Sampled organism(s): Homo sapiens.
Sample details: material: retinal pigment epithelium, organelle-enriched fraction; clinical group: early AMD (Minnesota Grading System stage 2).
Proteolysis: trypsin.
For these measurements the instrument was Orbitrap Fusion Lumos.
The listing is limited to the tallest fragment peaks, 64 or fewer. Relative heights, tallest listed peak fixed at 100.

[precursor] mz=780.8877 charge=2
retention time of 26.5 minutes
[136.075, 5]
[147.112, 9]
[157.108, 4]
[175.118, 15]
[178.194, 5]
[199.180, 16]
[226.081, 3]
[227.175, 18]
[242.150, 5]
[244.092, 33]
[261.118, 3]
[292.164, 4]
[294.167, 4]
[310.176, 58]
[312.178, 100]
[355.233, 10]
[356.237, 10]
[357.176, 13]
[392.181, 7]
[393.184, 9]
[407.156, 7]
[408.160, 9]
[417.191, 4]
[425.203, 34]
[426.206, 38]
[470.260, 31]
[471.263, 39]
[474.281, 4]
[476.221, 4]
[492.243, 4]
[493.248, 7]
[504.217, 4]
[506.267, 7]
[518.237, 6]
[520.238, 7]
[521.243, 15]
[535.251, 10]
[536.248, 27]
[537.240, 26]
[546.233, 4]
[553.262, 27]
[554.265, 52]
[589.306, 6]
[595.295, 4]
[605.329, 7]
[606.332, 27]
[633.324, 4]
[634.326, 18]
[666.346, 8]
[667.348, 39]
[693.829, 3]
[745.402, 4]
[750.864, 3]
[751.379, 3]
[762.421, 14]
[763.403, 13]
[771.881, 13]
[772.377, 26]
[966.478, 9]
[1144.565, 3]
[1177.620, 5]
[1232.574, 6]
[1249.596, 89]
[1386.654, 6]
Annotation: 175.118: y_1, 312.178: y_2, 595.295: y_5, 417.191: b_3, 546.233: b_4, 966.478: b_8, 1249.596: b_11, 1386.654: b_12, 693.829: b_12²⁺, 157.108: y_1-H2O, 294.167: y_2-H2O, 1232.574: b_11-NH3, 518.237: a_4, 771.881: parent-H2O²⁺, 772.377: parent-NH3²⁺
Potential peptides:
- RMEELGLHPADHR (90%)
Chemical formula: C65H105N23O20S
Share of listed intensity explained: 29%
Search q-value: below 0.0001
Protein match: Proline dehydrogenase 1, mitochondrial (PRODH, O43272)
Residues: 509-521
Organism: Homo sapiens
Measured neutral mass: 1559.761 Da